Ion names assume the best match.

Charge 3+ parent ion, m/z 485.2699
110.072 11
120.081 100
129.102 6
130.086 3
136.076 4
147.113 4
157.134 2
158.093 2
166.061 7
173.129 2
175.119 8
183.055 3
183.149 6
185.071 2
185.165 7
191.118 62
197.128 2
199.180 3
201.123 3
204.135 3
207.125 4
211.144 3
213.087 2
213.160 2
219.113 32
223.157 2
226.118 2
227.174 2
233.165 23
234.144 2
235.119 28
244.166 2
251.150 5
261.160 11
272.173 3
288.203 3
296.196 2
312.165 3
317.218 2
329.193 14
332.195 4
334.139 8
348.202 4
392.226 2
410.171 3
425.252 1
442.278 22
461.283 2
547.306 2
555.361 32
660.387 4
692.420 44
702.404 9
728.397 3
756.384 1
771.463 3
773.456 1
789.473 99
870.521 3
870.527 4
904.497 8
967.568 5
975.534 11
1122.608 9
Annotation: y1 175.119, y2 272.173, y3 329.193, y4 442.278, y5 555.361, y6 692.420, y7 789.473, y8 904.497, y9 975.534, y10 1122.608, b2 219.113, b3 332.195, y1-17 158.093, y3-17 312.165, y4-17 425.252, a2 191.118, int. LL-28 199.180, int. PH-28 207.125, int. DP 213.087, int. HL-28 223.157, int. LL 227.174, int. FI-28 233.165, int. PH 235.119, int. HL 251.150, int. FI 261.160, int. FAD 334.139, int. PHL 348.202, int. PHLL 461.283, immonium H 110.072, immonium F 120.081
Ranked matches:
- AFIFADPHLLGPR [99%]
Modifications: none
Elemental formula: C70H104N18O16
Precursor error: +0.1 ppm
Explained intensity: 84%
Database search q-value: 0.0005
Neutral mass: 1452.788 Da

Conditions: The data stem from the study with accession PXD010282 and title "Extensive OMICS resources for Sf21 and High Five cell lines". The study covers Spodoptera frugiperda and Trichoplusia ni. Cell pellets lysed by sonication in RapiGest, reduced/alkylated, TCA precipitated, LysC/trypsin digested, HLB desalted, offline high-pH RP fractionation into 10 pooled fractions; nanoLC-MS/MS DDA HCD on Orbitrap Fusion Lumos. Sample details: strain: Sf21; material: cells; extract: tryptic peptides, high pH reversed-phase prefractionated; method: MaxQuant Andromeda peak list, HCD FTMS. Peptides were generated by digestion with trypsin. Fragments with a clear isotope pattern were recalculated as singly charged ions.